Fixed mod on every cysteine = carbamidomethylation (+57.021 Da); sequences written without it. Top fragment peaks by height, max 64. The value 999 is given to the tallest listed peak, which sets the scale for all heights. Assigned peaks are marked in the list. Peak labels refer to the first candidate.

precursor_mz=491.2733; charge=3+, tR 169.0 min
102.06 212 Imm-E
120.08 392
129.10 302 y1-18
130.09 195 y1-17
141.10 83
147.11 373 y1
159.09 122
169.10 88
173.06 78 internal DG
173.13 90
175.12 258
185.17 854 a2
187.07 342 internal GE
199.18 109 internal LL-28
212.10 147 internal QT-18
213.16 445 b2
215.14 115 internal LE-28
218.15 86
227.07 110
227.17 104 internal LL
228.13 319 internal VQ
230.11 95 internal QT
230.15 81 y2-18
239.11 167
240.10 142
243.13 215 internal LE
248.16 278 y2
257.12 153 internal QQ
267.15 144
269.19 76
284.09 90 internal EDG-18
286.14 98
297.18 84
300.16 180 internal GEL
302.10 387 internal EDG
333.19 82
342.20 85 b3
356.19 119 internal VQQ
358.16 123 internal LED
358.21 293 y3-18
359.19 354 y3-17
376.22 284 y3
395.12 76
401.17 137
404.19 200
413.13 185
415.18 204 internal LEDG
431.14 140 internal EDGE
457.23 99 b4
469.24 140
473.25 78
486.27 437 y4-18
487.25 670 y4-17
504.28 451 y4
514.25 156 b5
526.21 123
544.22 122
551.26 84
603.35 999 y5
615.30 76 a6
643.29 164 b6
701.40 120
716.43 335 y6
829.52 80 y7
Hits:
#1 VLEDGELLVQQTK	secure
Calculated monoisotopic mass: 1470.7930 Da
Intensity explained: 76%
Bonds covered: 11 of 12
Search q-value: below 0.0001
Organism: Felis catus
Measured neutral mass: 1470.798 Da
Order not fixed by the main ion series: V1-L2

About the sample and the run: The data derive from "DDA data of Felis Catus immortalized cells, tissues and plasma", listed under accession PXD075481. In terms of species, the sample is from Felis catus. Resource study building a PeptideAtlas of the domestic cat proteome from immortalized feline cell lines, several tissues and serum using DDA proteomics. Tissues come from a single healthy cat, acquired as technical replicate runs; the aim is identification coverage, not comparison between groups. The protease here was trypsin. For these measurements the instrument was Q Exactive HF and fragmentation was done by HCD.